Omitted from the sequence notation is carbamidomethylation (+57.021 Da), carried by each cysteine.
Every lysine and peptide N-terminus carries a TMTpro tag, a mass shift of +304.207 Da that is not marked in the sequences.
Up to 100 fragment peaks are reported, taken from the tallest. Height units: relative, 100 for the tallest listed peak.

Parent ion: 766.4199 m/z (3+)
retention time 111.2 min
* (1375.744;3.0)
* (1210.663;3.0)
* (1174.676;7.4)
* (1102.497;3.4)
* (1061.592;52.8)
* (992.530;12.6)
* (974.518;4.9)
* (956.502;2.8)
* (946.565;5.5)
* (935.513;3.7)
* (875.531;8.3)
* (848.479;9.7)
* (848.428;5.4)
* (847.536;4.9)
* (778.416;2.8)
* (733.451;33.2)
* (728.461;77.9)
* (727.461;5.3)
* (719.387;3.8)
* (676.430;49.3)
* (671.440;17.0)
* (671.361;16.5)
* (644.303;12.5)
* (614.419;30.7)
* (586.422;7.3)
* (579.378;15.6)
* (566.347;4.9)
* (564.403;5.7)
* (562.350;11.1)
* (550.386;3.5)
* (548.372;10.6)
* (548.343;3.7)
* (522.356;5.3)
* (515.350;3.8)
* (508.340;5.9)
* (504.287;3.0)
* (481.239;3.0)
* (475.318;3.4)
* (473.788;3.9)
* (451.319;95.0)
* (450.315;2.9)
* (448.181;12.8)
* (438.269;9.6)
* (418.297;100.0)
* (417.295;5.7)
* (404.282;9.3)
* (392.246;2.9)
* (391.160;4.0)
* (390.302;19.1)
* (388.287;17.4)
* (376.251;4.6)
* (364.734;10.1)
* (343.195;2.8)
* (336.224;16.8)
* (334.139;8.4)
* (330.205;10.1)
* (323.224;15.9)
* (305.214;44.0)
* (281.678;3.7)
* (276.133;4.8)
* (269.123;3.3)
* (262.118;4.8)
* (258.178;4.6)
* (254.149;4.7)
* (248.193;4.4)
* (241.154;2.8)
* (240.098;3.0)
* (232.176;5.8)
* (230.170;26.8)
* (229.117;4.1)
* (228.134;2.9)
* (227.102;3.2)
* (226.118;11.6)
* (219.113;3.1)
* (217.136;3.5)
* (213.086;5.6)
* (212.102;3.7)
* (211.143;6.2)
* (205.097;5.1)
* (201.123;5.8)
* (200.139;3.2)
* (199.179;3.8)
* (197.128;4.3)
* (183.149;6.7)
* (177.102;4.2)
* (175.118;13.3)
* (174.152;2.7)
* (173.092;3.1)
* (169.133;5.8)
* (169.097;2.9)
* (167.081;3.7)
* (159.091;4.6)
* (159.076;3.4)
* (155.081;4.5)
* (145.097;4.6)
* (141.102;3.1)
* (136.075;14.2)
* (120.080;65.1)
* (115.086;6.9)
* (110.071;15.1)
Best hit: LPVGGFADLMGSN(+0.98)GPQK, 99%
Modifications: deamidation on N13 | Chemical formula: C90[13C]14H167N21[15N]4O30S | Precursor mass error: -0.2 ppm | Matched intensity: 66% | Bond coverage: 16 of 16 | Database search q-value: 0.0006 | Protein match: E3 ubiquitin-protein ligase Itchy (Itch, Q8C863) | Protein positions: 798-814 | Observed mass: 2296.238 Da | Order not fixed by the main ion series: none
Assignments:
451.319 y1
579.378 y2
676.430 y3
733.451 y4
848.479 y5
935.513 y6
992.530 y7
418.297 b1
515.350 b2
614.419 b3
671.440 b4
728.461 b5
875.531 b6
946.565 b7
1061.592 b8
1174.676 b9
562.350 y2-NH3
281.678 y2-NH3++
330.205 y3-NH3++
974.518 y7-H2O
390.302 a1
586.422 a3
847.536 a6
155.081 int GP
169.133 int PV-CO
177.102 int GF-CO
197.128 int PV
201.123 int DL-CO
205.097 int GF
219.113 int FA
226.118 int PQ
229.117 int DL
254.149 int PVG
262.118 int GGF
276.133 int GFA
334.139 int FAD
391.160 int GFAD
120.080 imm(F)
305.214 intact tag

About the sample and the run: The sample was obtained from Mus musculus. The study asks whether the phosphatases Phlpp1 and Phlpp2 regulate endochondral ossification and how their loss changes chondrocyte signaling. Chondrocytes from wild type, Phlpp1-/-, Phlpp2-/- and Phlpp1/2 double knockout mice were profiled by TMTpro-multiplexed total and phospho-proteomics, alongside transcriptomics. Conditions of this sample: material: chondrocytes; extract: total protein (unenriched); fraction: 02. Proteolytic enzyme: trypsin. The mass spectrometer was Orbitrap Fusion Lumos.